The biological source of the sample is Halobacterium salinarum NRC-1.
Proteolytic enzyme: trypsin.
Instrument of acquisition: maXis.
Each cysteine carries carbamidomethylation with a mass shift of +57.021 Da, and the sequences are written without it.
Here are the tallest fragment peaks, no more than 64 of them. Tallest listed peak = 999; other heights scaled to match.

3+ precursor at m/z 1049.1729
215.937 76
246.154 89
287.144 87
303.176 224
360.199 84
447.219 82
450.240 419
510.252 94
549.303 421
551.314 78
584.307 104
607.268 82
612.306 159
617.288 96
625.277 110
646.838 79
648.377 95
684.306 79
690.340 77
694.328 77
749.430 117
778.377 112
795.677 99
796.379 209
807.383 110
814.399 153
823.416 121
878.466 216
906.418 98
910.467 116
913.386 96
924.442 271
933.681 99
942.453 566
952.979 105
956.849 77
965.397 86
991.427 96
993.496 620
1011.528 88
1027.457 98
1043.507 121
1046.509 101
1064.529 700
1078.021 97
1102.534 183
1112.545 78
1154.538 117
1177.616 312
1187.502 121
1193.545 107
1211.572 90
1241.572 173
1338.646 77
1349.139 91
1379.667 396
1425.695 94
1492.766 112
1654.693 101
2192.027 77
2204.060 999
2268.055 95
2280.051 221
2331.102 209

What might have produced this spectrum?
YFSTITTQPDSPIDSLSDLADETVVFGAR
Reliability: 99%

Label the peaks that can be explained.
246.15: y2; 303.18: y3; 450.24: y4; 510.25: internal PDSPI; 584.31: a5; 612.31: b5; 625.28: internal PDSPID; 646.84: y12(2+); 648.38: y6; 690.34: y13(2+); 749.43: y7; 796.38: b7-H2O; 814.40: b7; 878.47: y8; 924.44: b8-H2O; 942.45: b8; 952.98: y18(2+); 993.50: y9; 1043.51: precursor-NH3(3+); 1046.51: y10-H2O; 1064.53: y10; 1102.53: y21(2+); 1154.54: b10; 1177.62: y11; 1241.57: b11; 1338.65: b12; 1379.67: y13; 1492.77: y14; 2204.06: y21; 2268.06: b21

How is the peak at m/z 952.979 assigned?
At m/z 952.979 the ion is y18(2+), which denotes the last 18 residues (PIDSLSDLADETVVFGAR), charge 2+.

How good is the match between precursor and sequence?
With a calculated m/z of 1049.1786, the error comes to -5.4 ppm.

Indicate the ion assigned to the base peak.
What appears at m/z 2204.060 is y21, namely the last 21 residues (PDSPIDSLSDLADETVVFGAR), charge 1+.

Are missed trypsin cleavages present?
No, none.